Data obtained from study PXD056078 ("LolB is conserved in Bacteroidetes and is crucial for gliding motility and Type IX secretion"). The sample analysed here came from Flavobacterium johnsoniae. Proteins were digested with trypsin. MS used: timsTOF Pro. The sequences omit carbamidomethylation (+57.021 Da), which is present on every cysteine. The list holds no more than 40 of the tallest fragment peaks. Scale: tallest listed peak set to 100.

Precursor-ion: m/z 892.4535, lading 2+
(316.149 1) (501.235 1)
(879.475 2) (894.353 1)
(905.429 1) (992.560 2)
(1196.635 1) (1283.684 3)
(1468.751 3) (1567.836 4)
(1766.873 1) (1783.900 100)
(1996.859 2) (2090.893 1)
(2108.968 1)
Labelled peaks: 879.475 y8, 992.560 y9 +L, 1283.684 y12 +SGF, 1468.751 y14 +NA, 1567.836 y15 +V, 316.149 b3 +SEV, 501.235 b5 +NA, 1783.900 prec
Best candidate: SEVNASGFLGYRGDIAK
Confidence: fairly confident, 90%
Other possibilities: -
Mods: none; Chemical formula: C78H122N22O26; Theoretical neutral mass: 1782.8901 Da; Error: +1.3 ppm; Cleavages seen: 5 of 16; Protein match: TonB-linked outer membrane protein, SusC/RagA family (SAMN05444388_12128, A0A1M5VZ16); Measured neutral mass: 1782.892 Da; Residues the ladder does not order: S1-E2, N4-A5, S6-F8, G10-K17